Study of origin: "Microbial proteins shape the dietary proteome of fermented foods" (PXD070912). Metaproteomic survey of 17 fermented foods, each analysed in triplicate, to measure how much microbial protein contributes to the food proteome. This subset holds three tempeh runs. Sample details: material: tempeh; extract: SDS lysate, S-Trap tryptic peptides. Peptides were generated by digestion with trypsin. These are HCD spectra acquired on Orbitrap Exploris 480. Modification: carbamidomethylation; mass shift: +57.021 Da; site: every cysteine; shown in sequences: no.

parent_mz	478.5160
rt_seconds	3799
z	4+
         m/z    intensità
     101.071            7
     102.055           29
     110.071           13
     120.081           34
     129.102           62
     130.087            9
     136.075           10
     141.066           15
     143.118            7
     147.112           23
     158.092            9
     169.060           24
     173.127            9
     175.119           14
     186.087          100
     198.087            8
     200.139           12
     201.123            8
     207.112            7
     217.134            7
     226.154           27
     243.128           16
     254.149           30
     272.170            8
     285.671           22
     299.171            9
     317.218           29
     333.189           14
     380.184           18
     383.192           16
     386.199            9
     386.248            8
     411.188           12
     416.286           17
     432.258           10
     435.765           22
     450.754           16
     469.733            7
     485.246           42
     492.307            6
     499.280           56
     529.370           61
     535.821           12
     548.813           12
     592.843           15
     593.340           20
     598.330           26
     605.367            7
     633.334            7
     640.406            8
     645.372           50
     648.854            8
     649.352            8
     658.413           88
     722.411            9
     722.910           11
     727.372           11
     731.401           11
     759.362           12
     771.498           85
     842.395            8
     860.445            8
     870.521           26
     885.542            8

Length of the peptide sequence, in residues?
Peptide length = 16 residues.

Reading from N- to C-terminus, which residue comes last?
Arginine, R.

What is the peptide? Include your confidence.
VRNDLENSLPKPYLPR
Assignment confidence: 99%

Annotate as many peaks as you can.
175.119 [y1] | 272.170 [y2] | 645.372 [y5] | 870.521 [y7] | 435.765 [y7(2+)] | 492.307 [y8(2+)] | 535.821 [y9(2+)] | 592.843 [y10(2+)] | 485.246 [b4] | 243.128 [b4(2+)] | 598.330 [b5] | 727.372 [b6] | 158.092 [y1-NH3] | 648.854 [y11-NH3(2+)] | 120.081 [b2-NH3(2+)] | 102.055 [immonium E] | 136.075 [immonium Y] | 593.340 [y10(2+)+i] | 649.352 [y11-NH3(2+)+i]

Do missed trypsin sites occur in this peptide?
1, on the C-terminal side of R2.

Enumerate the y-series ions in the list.
y1, y2, y5, y7, y8, y9 and y10.

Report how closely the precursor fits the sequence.
The expected m/z is 478.5166, making the error -1.3 ppm.